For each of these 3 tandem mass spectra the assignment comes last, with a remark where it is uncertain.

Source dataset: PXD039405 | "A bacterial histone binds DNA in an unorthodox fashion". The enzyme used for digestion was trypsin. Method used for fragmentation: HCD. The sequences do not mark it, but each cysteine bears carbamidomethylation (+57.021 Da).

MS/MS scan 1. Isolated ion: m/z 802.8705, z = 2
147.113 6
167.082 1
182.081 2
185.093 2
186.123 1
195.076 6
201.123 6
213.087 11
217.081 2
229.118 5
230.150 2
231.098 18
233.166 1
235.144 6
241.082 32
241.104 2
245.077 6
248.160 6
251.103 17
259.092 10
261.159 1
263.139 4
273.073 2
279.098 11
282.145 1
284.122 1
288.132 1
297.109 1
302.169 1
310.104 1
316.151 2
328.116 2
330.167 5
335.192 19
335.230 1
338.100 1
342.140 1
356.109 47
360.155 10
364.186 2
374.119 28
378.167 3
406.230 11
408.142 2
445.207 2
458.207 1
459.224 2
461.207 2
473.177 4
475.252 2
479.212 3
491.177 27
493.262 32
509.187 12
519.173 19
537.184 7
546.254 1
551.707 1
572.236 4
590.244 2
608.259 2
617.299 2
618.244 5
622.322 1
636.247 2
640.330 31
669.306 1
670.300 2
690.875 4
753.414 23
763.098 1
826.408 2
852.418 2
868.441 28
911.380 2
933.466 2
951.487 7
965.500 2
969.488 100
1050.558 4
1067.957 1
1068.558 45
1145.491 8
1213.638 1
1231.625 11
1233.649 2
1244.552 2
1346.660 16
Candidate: EEDYVTDLFSASTK 0.50; alternatively EEDYVTDIFSASTK 0.50
The I/L forms fit the peaks equally well.
Interpreted peaks under the best match: [(147.11, "y1"), (248.16, "y2"), (335.19, "y3"), (406.23, "y4"), (493.26, "y5"), (640.33, "y6"), (753.41, "y7"), (868.44, "y8"), (969.49, "y9"), (1068.56, "y10"), (1231.63, "y11"), (259.09, "b2"), (374.12, "b3"), (537.18, "b4"), (636.25, "b5"), (230.15, "y2-18"), (475.25, "y5-18"), (622.32, "y6-18"), (241.08, "b2-18"), (356.11, "b3-18"), (519.17, "b4-18"), (618.24, "b5-18"), (231.10, "a2"), (509.19, "a4"), (608.26, "a5"), (201.12, "int(VT)"), (217.08, "int(TD)"), (229.12, "int(DL)"), (233.17, "int(LF-28)"), (235.14, "int(YV-28)"), (245.08, "int(ED)"), (251.10, "int(DY-28)"), (261.16, "int(LF)"), (263.14, "int(YV)"), (279.10, "int(DY)"), (316.15, "int(VTD)"), (330.17, "int(TDL)"), (364.19, "int(YVT)"), (378.17, "int(DYV)"), (408.14, "int(EDY)"), (479.21, "int(DYVT)")]

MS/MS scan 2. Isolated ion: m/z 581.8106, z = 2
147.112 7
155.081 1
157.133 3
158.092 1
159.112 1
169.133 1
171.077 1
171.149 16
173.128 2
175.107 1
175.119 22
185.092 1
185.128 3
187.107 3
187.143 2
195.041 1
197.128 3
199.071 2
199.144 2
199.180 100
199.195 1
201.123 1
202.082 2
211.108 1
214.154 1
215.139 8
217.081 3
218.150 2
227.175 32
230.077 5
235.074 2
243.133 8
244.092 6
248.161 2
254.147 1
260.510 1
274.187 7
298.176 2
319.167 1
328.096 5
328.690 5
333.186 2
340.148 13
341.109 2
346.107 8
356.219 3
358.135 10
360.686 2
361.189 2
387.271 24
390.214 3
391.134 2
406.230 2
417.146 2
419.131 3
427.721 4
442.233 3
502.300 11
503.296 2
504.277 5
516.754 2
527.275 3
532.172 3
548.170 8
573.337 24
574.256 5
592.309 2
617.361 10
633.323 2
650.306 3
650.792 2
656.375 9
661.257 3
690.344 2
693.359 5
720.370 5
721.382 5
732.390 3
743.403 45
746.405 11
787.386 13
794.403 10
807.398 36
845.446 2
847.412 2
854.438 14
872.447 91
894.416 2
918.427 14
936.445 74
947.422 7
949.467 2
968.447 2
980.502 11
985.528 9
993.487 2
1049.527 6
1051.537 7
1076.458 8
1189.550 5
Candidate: LIESM[Oxidation]ADLVR 0.99
Interpreted peaks: [(175.12, "y1"), (274.19, "y2"), (387.27, "y3"), (502.30, "y4"), (573.34, "y5"), (720.37, "y6"), (360.69, "y6^2"), (807.40, "y7"), (936.45, "y8"), (1049.53, "y9"), (227.18, "b2"), (356.22, "b3"), (158.09, "y1-17"), (656.38, "y6-64"), (328.69, "y6-64^2"), (743.40, "y7-64"), (872.45, "y8-64"), (918.43, "y8-18"), (985.53, "y9-64"), (516.75, "y9-17^2"), (199.18, "a2"), (199.07, "int(ES-18)"), (215.14, "int(IE-28)"), (217.08, "int(ES)"), (235.07, "int(SM[Oxidation])"), (243.13, "int(IE)")]

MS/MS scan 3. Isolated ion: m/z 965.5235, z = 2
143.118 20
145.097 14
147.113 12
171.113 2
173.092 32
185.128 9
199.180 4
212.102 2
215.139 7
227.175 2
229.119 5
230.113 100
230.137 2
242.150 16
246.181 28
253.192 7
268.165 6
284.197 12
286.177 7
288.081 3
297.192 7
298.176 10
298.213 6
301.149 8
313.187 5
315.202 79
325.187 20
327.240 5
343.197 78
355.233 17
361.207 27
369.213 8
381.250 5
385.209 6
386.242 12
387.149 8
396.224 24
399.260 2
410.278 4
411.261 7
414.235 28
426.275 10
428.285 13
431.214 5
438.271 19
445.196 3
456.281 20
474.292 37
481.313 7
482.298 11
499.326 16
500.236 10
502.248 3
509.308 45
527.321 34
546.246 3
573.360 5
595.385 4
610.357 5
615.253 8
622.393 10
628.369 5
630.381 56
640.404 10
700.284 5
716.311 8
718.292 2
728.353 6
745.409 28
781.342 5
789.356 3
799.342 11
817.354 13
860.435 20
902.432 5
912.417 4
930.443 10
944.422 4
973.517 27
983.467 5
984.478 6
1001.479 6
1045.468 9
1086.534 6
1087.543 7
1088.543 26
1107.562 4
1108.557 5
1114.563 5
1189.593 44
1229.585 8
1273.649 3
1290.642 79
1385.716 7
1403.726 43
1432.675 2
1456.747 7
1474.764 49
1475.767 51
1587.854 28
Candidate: TAGIIALTTDLDDGVIDVK 0.99
Interpreted peaks: [(147.11, "y1"), (246.18, "y2"), (361.21, "y3"), (474.29, "y4"), (573.36, "y5"), (630.38, "y6"), (745.41, "y7"), (860.44, "y8"), (973.52, "y9"), (1088.54, "y10"), (1189.59, "y11"), (1290.64, "y12"), (1403.73, "y13"), (1474.76, "y14"), (1587.85, "y15"), (173.09, "b2"), (230.11, "b3"), (343.20, "b4"), (456.28, "b5"), (527.32, "b6"), (640.40, "b7"), (1456.75, "b15"), (1385.72, "y13-18"), (212.10, "b3-18"), (325.19, "b4-18"), (438.27, "b5-18"), (509.31, "b6-18"), (622.39, "b7-18"), (145.10, "a2"), (315.20, "a4"), (428.29, "a5"), (499.33, "a6"), (143.12, "int(GI-28)"), (171.11, "int(GI)"), (185.13, "int(IA)"), (199.18, "int(II-28)"), (215.14, "int(LT)"), (227.18, "int(II)"), (229.12, "int(DL)"), (242.15, "int(AGI)"), (268.17, "int(ALT-18)"), (284.20, "int(GII)"), (286.18, "int(ALT)"), (288.08, "int(DDG)"), (298.21, "int(IIA)"), (355.23, "int(AGII)"), (385.21, "int(DGVI)"), (387.15, "int(DDGV)"), (399.26, "int(IALT)"), (431.21, "int(LTTD)"), (445.20, "int(TDLD)"), (1475.77, "y14 iso1")]